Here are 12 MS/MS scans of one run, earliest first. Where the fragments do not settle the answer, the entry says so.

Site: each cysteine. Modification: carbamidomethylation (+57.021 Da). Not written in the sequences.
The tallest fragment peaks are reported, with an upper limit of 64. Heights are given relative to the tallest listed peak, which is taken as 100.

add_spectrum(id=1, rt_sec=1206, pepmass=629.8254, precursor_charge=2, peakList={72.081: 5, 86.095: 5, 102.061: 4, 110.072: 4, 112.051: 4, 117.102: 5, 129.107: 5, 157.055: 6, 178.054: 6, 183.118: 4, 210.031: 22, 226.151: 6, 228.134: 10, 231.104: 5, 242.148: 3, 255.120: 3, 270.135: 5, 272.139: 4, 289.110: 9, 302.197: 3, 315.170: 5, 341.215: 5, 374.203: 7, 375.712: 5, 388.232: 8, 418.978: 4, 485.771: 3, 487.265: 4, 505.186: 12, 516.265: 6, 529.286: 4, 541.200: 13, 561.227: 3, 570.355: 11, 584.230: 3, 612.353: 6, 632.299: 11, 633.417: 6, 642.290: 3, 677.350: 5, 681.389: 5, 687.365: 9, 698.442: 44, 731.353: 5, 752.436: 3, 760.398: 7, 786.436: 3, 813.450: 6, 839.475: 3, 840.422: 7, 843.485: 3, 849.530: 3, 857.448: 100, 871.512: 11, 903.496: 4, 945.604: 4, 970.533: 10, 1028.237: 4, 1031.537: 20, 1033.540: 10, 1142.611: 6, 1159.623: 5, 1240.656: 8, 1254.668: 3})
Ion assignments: 72.08 imm. V, 228.13 b2, 315.17 b3, 516.27 y9++, 561.23 b5, 698.44 y6, 813.45 y7, 1031.54 y9
Sequence: VQSMDPQAVRK (fair)

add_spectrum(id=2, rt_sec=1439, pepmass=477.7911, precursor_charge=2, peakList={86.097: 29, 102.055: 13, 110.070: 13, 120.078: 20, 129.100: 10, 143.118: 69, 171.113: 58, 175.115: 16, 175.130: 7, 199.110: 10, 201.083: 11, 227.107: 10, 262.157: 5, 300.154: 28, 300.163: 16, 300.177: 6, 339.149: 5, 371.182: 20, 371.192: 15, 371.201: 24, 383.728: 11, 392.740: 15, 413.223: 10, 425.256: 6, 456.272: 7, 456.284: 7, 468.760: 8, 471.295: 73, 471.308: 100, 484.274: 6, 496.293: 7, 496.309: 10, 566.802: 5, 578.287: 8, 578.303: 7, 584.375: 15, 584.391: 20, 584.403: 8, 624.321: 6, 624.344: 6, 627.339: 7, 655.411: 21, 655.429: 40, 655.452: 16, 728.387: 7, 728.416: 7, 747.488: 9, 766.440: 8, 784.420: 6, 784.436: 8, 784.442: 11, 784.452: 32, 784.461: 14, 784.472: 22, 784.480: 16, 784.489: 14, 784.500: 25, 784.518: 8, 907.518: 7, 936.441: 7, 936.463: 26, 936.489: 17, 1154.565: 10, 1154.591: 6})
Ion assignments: 86.10 imm. L/I, 102.06 imm. E, 143.12 a2, 171.11 b2, 300.15 b3, 371.19 b4, 383.73 y7-H2O++, 392.74 y7++, 456.28 a5, 471.31 y4, 484.27 b5, 584.39 y5, 655.43 y6, 784.47 y7
Sequence: GLEAIPAKR (firm)
Mods: none; Elemental formula: C42H75N13O12; Theoretical neutral mass: 953.5658 Da

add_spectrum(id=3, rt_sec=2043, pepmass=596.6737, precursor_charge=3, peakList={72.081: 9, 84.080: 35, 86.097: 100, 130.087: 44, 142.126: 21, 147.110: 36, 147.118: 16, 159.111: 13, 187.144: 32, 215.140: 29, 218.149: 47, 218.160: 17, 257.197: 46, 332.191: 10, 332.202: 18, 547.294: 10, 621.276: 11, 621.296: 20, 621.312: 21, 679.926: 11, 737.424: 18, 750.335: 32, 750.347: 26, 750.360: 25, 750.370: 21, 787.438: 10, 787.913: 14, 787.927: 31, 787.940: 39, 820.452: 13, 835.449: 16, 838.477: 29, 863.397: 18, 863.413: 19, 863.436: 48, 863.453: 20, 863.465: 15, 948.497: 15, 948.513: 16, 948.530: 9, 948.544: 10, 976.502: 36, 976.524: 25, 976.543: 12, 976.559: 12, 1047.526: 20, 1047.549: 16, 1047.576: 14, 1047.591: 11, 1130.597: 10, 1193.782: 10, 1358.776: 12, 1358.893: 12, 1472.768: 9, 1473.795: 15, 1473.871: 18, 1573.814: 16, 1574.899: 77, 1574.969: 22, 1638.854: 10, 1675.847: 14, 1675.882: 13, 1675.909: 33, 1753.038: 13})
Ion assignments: 72.08 imm. V, 84.08 imm. K-NH3, 86.10 imm. L/I, 130.09 y1-NH3, 147.11 y1, 187.14 a2, 215.14 b2, 218.15 y2, 332.19 y4, 787.44 y15++
Sequence: LTTDVQRPYAVVLGGAK (good)
Mods: none; Elemental formula: C80H134N22O24; Theoretical neutral mass: 1786.9941 Da
Likely also present: SVRYDELLAK, charge 2, m/z 597.33; its peaks: 621.30 b5, 750.34 b6, 976.50 b8, 1047.55 b9

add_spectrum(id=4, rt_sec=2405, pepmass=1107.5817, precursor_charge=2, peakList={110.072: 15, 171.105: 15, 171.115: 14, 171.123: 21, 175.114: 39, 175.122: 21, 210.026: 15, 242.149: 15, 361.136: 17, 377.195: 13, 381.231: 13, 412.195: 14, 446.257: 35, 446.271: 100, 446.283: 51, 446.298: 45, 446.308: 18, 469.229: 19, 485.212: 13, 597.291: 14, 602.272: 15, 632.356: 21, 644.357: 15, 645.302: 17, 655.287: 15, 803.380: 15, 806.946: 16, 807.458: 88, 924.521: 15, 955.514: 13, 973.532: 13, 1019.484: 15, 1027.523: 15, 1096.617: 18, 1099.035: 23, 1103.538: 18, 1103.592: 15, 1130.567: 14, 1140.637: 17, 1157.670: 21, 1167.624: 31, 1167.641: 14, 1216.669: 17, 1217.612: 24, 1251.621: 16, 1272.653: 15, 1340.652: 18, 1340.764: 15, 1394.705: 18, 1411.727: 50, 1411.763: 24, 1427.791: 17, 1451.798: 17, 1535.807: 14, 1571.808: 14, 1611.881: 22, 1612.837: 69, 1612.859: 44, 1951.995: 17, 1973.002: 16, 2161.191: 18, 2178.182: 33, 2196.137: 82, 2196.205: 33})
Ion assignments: 171.12 b2, 175.12 y1, 242.15 b3, 361.14 int. SGTD, 446.27 y4, 602.27 b7, 806.95 y16++, 955.51 y9-H2O, 973.53 y9, 1027.52 y10-NH3, 1411.73 y14-NH3, 1612.86 y16, 1973.00 y20
Sequence: GLASGTDAIAAELAANRADLASR (good)
Mods: none; Elemental formula: C91H156N30O34; Theoretical neutral mass: 2213.1400 Da

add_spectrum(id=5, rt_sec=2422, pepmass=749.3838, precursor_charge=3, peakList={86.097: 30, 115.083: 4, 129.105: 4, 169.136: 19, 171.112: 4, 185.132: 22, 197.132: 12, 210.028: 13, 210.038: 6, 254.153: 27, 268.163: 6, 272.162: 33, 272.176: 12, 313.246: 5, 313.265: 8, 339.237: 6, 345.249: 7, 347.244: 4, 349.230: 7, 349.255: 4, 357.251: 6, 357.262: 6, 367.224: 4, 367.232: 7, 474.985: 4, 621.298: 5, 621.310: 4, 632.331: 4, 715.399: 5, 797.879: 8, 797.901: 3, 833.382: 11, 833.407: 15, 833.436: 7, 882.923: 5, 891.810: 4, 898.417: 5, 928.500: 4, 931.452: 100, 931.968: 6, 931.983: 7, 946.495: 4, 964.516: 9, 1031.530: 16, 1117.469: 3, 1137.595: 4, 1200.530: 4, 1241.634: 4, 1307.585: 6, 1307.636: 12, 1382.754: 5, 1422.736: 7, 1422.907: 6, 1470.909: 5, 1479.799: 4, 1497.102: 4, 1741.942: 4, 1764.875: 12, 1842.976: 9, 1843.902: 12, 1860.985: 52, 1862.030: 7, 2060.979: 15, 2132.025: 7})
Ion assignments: 86.10 imm. L/I, 171.11 int. VA, 185.13 b2, 254.15 b3-H2O, 272.16 b3, 367.23 b4-H2O, 797.88 y14++, 833.41 y15++, 882.92 y16++, 931.45 y17++, 946.50 y8-H2O, 964.52 y8, 1031.53 y19++, 1307.64 y11, 1764.88 y16, 1843.90 y17-H2O
Sequence: LASIPVATADEVDQAYRAAER (good)
Mods: none; Elemental formula: C96H156N28O34; Theoretical neutral mass: 2245.1339 Da

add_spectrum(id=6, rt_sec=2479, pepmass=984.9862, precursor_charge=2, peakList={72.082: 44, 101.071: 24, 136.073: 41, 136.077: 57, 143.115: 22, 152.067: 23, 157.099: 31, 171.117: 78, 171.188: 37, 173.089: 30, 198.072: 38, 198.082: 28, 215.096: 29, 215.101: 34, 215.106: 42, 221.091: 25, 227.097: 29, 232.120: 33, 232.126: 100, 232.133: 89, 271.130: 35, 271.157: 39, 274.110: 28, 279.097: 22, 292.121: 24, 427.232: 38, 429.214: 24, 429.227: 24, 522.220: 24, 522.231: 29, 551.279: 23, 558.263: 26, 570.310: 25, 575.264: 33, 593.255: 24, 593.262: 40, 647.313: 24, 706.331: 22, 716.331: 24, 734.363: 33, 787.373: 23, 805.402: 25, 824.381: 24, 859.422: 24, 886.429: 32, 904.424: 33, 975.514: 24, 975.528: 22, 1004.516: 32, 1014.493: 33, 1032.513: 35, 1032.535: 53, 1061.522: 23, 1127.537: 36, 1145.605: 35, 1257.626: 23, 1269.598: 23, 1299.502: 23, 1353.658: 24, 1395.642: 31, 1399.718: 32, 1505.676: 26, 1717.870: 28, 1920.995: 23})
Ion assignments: 72.08 imm. V, 101.07 imm. Q, 136.08 imm. Y, 215.10 y2-NH3, 232.13 y2, 551.28 y5, 558.26 b6-H2O, 647.31 b7, 716.33 b8-H2O, 824.38 y8, 886.43 b10-H2O, 1004.52 a12, 1014.49 b12-H2O, 1032.51 b12, 1145.61 b13
Sequence: AVGQGYASGLAGIASDYGVNV (good)
Mods: none; Elemental formula: C86H133N23O30; Theoretical neutral mass: 1967.9589 Da

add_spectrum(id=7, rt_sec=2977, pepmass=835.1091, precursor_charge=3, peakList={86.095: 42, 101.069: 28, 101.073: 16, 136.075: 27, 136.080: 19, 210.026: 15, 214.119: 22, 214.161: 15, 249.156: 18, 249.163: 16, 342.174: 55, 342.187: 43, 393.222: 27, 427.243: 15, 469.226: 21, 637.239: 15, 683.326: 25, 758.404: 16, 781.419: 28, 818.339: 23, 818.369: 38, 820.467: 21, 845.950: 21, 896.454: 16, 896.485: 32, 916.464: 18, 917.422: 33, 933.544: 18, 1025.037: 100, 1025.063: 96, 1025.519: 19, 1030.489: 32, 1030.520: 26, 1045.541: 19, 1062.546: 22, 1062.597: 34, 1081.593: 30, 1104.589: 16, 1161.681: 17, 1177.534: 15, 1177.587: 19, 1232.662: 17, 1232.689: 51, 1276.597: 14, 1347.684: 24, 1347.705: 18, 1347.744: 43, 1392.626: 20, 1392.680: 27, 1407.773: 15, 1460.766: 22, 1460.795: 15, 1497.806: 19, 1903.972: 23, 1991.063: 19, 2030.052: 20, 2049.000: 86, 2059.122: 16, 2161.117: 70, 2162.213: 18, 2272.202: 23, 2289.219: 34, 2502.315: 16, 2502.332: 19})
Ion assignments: 86.10 imm. L/I, 214.12 b2, 342.17 b3, 781.42 y14++, 845.95 y15++, 896.45 y16++, 933.54 y8, 1025.04 y19++, 1025.52 b10-H2O, 1045.54 y9-NH3, 1081.59 y20++, 1232.66 y11, 1347.71 y12, 1460.80 y13, 2272.20 y21-H2O
Sequence: VNQIGSLTETLDAVELAQRNGFK (good)
Mods: none; Elemental formula: C108H179N31O37; Theoretical neutral mass: 2502.3078 Da

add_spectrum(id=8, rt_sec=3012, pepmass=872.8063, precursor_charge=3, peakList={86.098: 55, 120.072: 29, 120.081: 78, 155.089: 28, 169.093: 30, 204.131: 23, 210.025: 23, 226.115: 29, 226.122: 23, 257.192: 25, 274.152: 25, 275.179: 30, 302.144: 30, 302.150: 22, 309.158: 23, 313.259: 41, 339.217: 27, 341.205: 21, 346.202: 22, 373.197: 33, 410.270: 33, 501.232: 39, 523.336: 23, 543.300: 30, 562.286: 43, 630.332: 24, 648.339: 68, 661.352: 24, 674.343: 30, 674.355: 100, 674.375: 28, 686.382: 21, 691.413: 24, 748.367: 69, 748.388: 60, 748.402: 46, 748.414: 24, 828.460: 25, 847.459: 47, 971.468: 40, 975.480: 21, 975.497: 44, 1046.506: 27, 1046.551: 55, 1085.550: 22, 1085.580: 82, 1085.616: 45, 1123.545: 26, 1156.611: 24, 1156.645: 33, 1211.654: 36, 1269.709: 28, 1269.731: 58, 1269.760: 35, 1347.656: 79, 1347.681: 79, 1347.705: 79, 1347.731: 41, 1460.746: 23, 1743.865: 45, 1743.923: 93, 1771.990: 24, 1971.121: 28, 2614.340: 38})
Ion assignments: 86.10 imm. L/I, 120.08 imm. F, 204.13 y2, 302.15 int. PGF, 346.20 y4, 562.29 y6, 661.35 y7, 674.34 y14++, 748.39 y8, 847.46 y9, 975.50 y10, 1046.55 y11, 1156.65 b12, 1269.73 b13, 1347.68 y14, 1460.75 y15
Sequence: ALPAGLVKDFSGLPGFAQVSVTDAAGK (good)
Mods: none; Elemental formula: C119H190N30O36; Theoretical neutral mass: 2615.3959 Da

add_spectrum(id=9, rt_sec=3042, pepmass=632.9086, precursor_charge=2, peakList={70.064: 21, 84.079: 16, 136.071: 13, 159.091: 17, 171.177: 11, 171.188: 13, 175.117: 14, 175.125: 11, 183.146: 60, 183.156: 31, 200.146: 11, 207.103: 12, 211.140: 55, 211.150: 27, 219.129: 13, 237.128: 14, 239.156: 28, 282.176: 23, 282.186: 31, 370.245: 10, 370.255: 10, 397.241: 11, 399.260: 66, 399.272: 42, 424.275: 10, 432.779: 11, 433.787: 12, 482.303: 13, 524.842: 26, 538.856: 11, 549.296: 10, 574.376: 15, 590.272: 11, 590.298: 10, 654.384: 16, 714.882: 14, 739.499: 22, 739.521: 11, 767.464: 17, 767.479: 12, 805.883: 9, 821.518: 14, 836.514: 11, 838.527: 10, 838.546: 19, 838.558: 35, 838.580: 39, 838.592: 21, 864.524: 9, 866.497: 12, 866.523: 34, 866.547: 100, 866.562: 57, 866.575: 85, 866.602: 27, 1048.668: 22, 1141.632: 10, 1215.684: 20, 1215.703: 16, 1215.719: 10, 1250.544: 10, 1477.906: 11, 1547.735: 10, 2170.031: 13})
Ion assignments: 70.06 imm. P, 399.26 y4, 424.28 b4-NH3, 433.79 b8++, 482.30 b9++, 538.86 b10++, 574.38 b11++, 739.50 a7, 767.48 b7, 866.56 b8
Sequence: GRKVVNIVPLAV (good)
Mods: none; Elemental formula: C58H105N17O14; Theoretical neutral mass: 1263.8027 Da

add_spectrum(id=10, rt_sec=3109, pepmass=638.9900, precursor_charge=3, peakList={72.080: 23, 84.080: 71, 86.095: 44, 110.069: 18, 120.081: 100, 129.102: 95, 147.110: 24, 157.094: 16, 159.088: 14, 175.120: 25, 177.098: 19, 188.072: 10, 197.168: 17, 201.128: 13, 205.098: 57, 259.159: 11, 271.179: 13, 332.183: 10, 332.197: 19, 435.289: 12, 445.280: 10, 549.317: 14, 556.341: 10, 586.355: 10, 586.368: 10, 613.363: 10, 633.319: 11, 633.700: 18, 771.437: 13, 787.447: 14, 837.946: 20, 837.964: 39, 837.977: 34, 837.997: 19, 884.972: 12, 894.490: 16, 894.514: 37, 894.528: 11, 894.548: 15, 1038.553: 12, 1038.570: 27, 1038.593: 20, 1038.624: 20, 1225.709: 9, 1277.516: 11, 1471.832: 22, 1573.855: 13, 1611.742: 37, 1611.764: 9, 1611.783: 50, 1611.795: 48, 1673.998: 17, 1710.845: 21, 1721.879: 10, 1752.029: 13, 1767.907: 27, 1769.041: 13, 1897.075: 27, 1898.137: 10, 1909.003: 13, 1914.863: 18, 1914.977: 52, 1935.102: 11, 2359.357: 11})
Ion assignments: 72.08 imm. V, 86.10 imm. L/I, 110.07 imm. H, 120.08 imm. F, 175.12 y1, 205.10 b2, 586.37 y5, 633.32 prec-NH3+++, 1038.59 y9, 1611.80 y14, 1767.91 y16, 1914.98 prec
Sequence: FGVSDNAWAMHLLGLQR (good)
Mods: none; Elemental formula: C86H131N25O23S; Theoretical neutral mass: 1913.9570 Da

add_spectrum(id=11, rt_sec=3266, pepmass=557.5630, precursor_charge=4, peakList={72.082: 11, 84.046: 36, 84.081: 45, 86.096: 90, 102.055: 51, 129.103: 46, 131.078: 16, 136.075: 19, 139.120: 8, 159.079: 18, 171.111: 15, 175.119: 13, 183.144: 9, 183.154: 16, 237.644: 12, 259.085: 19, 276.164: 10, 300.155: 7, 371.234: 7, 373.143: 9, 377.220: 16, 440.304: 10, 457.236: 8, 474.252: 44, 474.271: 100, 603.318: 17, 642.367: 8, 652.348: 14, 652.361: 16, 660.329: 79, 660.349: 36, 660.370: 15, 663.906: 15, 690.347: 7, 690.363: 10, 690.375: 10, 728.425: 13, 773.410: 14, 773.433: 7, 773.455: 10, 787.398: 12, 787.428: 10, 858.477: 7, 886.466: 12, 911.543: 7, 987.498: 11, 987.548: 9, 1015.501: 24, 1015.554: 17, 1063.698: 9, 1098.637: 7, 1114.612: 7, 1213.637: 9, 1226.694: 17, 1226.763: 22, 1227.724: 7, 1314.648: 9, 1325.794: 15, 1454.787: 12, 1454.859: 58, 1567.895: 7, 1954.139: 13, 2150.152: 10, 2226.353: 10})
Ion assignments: 72.08 imm. V, 84.08 imm. K-NH3, 86.10 imm. L/I, 102.06 imm. E, 136.08 imm. Y, 175.12 y1, 276.16 y2, 300.16 int. EIG, 377.22 y3, 457.24 y4-NH3, 474.27 y4, 603.32 y5, 660.33 y6, 773.41 y7, 1325.79 b12, 1454.86 b13, 1567.90 b14
Sequence: KVLVPADRIAYVEIGEPTTR (good)
Mods: none; Elemental formula: C100H167N27O30; Theoretical neutral mass: 2226.2372 Da

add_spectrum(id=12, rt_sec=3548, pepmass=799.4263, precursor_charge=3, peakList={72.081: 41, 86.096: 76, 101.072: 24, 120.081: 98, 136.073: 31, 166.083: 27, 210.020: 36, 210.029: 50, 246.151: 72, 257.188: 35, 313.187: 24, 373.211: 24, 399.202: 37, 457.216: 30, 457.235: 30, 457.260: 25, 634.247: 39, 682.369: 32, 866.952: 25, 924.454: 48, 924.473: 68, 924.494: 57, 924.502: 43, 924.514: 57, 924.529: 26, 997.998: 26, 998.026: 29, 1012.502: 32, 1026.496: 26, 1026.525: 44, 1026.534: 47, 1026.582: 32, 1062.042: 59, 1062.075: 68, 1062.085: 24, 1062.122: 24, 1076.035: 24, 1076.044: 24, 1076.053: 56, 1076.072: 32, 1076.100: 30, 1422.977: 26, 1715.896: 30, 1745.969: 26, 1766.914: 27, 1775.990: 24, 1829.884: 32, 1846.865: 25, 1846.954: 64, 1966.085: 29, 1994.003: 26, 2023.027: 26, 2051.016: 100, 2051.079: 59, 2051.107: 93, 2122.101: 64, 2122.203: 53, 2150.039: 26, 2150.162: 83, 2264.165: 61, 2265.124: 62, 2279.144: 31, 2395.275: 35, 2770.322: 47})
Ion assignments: 72.08 imm. V, 86.10 imm. L/I, 101.07 imm. Q, 120.08 imm. F, 136.07 imm. Y, 313.19 int. IAQ, 457.26 b4-NH3, 682.37 b13++, 866.95 b17++, 924.47 b18++, 998.03 b19++, 1026.53 b20++, 1076.05 b21++, 1715.90 b17-NH3, 2265.12 b22
Sequence: FRAVGQGYASGLRGIAQDFGVNL (good)
Mods: none; Elemental formula: C107H166N32O31; Theoretical neutral mass: 2395.2397 Da

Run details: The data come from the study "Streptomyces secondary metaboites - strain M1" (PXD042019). This sample is of Streptomyces globisporus origin. A Streptomyces globisporus isolate (strain M1) from the rhizosphere of a traditional medicinal plant was characterised as a source of antimicrobial secondary metabolites. Its intracellular proteome from mycelium of a three-day broth culture was profiled by a single label-free shotgun proteomics run. Mycelium sonicated in ammonium bicarbonate, TCA/acetone precipitation, reduction, alkylation, trypsin/Lys-C digestion; microflow C18 LC (90 min gradient) on TripleTOF 5600, positive ESI, data-dependent acquisition. Conditions of this sample: strain: M1 (rhizosphere isolate); material: mycelium (intracellular proteins); time: 3 days; extract: tryptic/Lys-C peptides of TCA-precipitated protein. Proteins were cut into peptides with trypsin. Run on TripleTOF 5600.